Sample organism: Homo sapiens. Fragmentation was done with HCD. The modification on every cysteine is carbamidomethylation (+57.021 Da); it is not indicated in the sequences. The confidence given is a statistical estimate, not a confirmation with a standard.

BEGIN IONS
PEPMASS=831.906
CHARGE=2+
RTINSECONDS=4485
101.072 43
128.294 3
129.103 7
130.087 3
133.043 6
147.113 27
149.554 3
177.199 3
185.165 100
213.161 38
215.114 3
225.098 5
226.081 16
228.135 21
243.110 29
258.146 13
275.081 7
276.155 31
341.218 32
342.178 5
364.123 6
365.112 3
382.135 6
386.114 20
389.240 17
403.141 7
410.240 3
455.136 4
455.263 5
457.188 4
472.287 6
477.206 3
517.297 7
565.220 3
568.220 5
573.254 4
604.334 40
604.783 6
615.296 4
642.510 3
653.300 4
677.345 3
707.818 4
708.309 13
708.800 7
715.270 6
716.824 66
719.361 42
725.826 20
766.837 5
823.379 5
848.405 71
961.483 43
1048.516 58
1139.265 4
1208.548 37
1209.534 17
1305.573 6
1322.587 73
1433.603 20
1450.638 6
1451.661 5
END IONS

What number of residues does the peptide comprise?
The peptide is 14 residues long.

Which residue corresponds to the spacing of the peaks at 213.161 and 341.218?
The interval measures 128.057 and matches glutamine (Q), residue mass 128.059.

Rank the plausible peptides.
IVQNCSLEDSQIEK [near certain, 99%]

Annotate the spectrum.
imm Q 101.072; y1-H2O 129.103; y1-NH3 130.087; imm C(cam) 133.043; y1 147.113; a2 185.165; b2 213.161; int(QN-CO) 215.114; int(VQ) 228.135; int(QN) 243.110; y2-H2O 258.146; int(NC) 275.081; y2 276.155; b3 341.218; int(VQN) 342.178; y3 389.240; int(QNC) 403.141; b4 455.263; y4 517.297; y5 604.334; y10^2+ 604.783; b5 615.296; y12-H2O^2+ 716.824; y6 719.361; y12^2+ 725.826; y13-NH3^2+ 766.837; prec-NH3^2+ 823.379; y7 848.405; y8 961.483; y9 1048.516; y10 1208.548; y11-NH3 1305.573; y11 1322.587; y12-NH3 1433.603; y12 1450.638

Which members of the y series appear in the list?
y1, y2, y3, y4, y5, y6, y7, y8, y9, y10, y11 and y12.